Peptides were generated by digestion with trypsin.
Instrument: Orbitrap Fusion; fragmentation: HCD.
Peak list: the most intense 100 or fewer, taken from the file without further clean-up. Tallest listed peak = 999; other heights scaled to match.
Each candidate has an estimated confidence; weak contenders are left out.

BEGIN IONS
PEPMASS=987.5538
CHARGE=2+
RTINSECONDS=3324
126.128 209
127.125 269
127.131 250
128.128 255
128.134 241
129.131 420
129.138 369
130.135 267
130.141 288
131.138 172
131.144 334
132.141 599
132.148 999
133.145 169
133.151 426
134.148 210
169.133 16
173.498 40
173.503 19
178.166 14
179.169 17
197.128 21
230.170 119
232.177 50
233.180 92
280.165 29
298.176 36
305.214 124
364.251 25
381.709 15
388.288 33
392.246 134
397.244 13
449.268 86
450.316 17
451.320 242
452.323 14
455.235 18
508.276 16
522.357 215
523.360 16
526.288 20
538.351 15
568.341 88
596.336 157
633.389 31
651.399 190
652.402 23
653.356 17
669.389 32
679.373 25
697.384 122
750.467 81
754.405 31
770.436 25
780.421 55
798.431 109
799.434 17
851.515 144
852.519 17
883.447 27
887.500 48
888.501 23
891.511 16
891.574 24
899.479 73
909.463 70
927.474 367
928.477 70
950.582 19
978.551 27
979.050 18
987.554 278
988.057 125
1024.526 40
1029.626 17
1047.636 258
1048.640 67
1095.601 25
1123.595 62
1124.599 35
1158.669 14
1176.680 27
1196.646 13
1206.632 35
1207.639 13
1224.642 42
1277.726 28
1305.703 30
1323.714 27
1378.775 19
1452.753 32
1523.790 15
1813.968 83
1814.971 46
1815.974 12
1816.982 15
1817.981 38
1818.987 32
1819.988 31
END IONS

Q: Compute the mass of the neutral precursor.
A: (m/z − 1.00728) × 2 = 1973.093 Da.

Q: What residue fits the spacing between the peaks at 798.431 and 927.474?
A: The spacing of 129.043 matches glutamate (E), whose residue mass is 129.043.

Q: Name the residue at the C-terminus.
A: It is lysine (K).

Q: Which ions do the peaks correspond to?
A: y1 +K(tmtpro) 451.320, y2 +A 522.357, y3 +E 651.399, y4 +V 750.467, y5 +T 851.515, y6 +V 950.582, y7 +P 1047.636, y8 +E 1176.680, y9 +T 1277.726, y10 +T 1378.775, b1 +(tmtpro)-S 392.246, b2 +G 449.268, b3 +F 596.336, b4 +T 697.384, b5 +T 798.431, b6 +E 927.474, b7 +P 1024.526, b8 +V 1123.595, b9 +T 1224.642, b10 +V 1323.714, b11 +E 1452.753, b12 +A 1523.790, y3-H2O 633.389, y7-H2O 1029.626, y8-H2O 1158.669, b4-H2O 679.373, b5-H2O 780.421, b6-H2O 909.463, b9-H2O 1206.632, b10-H2O 1305.703, a1 364.251, a3 568.341, a4 669.389, a5 770.436, a6 899.479, a8 1095.601, a9 1196.646, p-H2O 2+ 978.551, p 2+ 987.554, internal-PV-CO 169.133, internal-PV 197.128, internal-PVT-H2O 280.165, internal-PVT 298.176, internal-PVTV 397.244, internal-PVTVE 526.288, intact tag 305.214, reporter ion 126.128, reporter ion 127.125, reporter ion 127.131, reporter ion 128.128, reporter ion 128.134, reporter ion 129.131, reporter ion 129.138, reporter ion 130.135, reporter ion 130.141, reporter ion 131.138, reporter ion 131.144, reporter ion 132.141, reporter ion 132.148, reporter ion 133.145, reporter ion 133.151, reporter ion 134.148, y1 isotope 452.323, y2 isotope 523.360, y3 isotope 652.402, b5 isotope 799.434, y5 isotope 852.519, b6 isotope 928.477, p-H2O 2+ isotope 979.050, p 2+ isotope 988.057, y7 isotope 1048.640, b8 isotope 1124.599, b9-H2O isotope 1207.639

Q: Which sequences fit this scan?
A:
  (tmtpro)-SGFTTEPVTVEAK(tmtpro) | 99%

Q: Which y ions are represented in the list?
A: y1, y2, y3, y4, y5, y6, y7, y8, y9 and y10.